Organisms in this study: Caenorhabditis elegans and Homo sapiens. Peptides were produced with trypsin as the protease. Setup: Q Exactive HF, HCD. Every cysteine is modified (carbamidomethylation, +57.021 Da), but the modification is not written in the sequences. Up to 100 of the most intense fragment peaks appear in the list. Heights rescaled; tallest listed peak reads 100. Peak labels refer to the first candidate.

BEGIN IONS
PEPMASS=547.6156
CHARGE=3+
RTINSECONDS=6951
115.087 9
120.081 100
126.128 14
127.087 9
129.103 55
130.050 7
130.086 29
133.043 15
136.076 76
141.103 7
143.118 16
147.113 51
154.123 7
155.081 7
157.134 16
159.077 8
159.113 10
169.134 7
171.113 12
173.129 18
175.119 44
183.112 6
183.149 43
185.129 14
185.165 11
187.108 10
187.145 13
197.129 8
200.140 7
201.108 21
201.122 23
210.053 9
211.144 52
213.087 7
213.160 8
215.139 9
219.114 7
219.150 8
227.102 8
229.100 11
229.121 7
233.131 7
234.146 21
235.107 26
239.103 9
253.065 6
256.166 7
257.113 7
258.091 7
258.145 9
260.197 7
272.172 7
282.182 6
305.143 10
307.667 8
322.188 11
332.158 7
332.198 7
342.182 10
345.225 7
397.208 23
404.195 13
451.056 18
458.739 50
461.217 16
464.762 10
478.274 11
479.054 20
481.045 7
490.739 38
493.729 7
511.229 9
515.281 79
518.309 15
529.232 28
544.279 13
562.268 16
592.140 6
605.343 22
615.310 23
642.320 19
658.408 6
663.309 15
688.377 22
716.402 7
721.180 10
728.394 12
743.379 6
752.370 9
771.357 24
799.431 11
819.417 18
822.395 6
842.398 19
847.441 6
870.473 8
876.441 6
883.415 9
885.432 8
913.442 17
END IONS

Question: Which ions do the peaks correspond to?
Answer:
- 120.081: imm(F)
- 129.103: y1-H2O
- 130.086: y1-NH3
- 136.076: imm(Y)
- 147.113: y1
- 234.146: y2
- 256.166: internal-AAL
- 332.198: internal-LAF
- 397.208: y3
- 511.229: b4-H2O
- 529.232: b4
- 544.279: y4
- 615.310: y5
- 642.320: b5
- 728.394: y6
- 771.357: b6
- 799.431: y7
- 842.398: b7
- 870.473: y8
- 913.442: b8

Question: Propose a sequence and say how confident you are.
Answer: ERQDLEAALAFYSK
Certainty: firm, 99%

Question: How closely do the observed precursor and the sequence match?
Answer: Since the calculated m/z is 547.6141, the error works out to +2.7 ppm.

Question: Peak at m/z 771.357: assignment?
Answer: The peak at m/z 771.357 comes from b6, that is, the first 6 residues (ERQDLE), charge 1+.